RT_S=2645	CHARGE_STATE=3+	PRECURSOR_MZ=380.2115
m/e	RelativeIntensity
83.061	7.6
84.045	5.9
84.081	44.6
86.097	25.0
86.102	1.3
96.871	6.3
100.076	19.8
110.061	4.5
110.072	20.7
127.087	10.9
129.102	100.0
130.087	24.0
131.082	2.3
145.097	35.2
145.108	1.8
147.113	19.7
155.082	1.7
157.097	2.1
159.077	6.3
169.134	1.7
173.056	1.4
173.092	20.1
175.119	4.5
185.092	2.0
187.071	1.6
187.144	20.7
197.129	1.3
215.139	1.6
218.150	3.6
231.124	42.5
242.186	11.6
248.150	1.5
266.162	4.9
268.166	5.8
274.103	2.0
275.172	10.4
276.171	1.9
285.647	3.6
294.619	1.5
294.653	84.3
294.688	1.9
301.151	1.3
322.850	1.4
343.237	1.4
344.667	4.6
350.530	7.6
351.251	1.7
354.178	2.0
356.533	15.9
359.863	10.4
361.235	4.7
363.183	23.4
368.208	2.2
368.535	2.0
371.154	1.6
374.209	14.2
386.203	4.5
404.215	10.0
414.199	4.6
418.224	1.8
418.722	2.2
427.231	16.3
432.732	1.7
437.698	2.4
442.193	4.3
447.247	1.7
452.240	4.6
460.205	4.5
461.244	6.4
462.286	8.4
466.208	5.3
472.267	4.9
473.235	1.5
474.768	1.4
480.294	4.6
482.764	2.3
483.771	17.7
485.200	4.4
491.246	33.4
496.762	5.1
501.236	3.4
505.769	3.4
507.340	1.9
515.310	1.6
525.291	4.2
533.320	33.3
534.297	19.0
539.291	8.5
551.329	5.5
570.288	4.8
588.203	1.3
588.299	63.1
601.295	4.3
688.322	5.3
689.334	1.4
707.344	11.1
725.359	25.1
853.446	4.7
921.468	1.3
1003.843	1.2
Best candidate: ATIKHPSEGAK
Reliability: 0.99
Elemental formula: C49H83N15O16
Monoisotopic mass: 1137.6142 Da
Intensity explained: 79%
Residues the ladder does not order: none
Annotation:
147.11,y1
218.15,y2
275.17,y3
404.22,y4
491.25,y5
588.30,y6
294.65,y6^2
725.36,y7
363.18,y7^2
853.45,y8
427.23,y8^2
483.77,y9^2
322.85,y9^3
534.30,y10^2
356.53,y10^3
173.09,b2
551.33,b5
276.17,b5^2
368.21,b7^2
432.73,b8^2
461.24,b9^2
496.76,b10^2
129.10,y1-H2O
130.09,y1-NH3
386.20,y4-H2O
473.24,y5-H2O
570.29,y6-H2O
285.65,y6-H2O^2
707.34,y7-H2O
354.18,y7-H2O^2
418.22,y8-H2O^2
418.72,y8-NH3^2
474.77,y9-H2O^2
525.29,y10-H2O^2
155.08,b2-H2O
268.17,b3-H2O
533.32,b5-H2O
452.24,b9-H2O^2
145.10,a2
374.21,prec-H2O^3
157.10,internal PS-CO
159.08,internal EG-CO
185.09,internal PS
187.07,internal EG
187.14,internal TI-CO
197.13,internal TI-H2O
215.14,internal TI
242.19,internal IK
266.16,internal KH
274.10,internal SEG
371.15,internal PSEG
442.19,internal PSEGA
480.29,internal TIKH
84.05,Imm-E-H2O
84.08,Imm-K-NH3
86.10,Imm-L/I
110.07,Imm-H

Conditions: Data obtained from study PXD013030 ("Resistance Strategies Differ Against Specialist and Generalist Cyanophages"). Digestion protease: trypsin. Instrument = Q Exactive; fragmentation = HCD.